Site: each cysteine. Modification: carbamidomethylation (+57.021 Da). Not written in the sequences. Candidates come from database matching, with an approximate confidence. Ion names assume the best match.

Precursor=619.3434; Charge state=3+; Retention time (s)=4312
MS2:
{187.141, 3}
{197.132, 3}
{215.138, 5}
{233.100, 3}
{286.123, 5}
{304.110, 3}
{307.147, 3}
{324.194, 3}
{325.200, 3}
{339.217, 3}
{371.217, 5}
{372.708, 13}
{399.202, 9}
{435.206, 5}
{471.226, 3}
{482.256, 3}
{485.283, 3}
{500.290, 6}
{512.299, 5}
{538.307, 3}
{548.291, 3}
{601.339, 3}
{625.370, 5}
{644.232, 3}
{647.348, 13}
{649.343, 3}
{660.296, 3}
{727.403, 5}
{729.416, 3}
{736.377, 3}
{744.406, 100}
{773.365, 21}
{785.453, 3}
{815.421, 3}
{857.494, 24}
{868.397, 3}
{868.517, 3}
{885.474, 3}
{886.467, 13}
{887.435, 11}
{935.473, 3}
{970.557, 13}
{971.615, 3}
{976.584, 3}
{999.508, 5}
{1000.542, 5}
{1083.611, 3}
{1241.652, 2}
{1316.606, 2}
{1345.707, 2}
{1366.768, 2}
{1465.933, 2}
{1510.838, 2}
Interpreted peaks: 435.206 (y3 +MER), 548.291 (y4 +I), 647.348 (y5 +V), 744.406 (y6 +P), 372.708 (y6(2+)), 857.494 (y7 +L), 970.557 (y8 +L), 1510.838 (y14), 215.138 (b2 +IT), 773.365 (b8), 886.467 (b9 +I), 197.132 (b2-H2O), 399.202 (b4-H2O), 187.141 (a2), 286.123 (PGM internal), 625.370 (PGMILL internal)
Top hit: ITMAAPGMILLPVIMER
How sure: more likely than not, 80%
Other possibilities: ITMAAPGMILLPVLMER (less likely, 20%)
These differ only by I and L, which have the same mass.
Measured neutral mass: 1855.008 Da

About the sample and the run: The enzyme used for digestion was trypsin.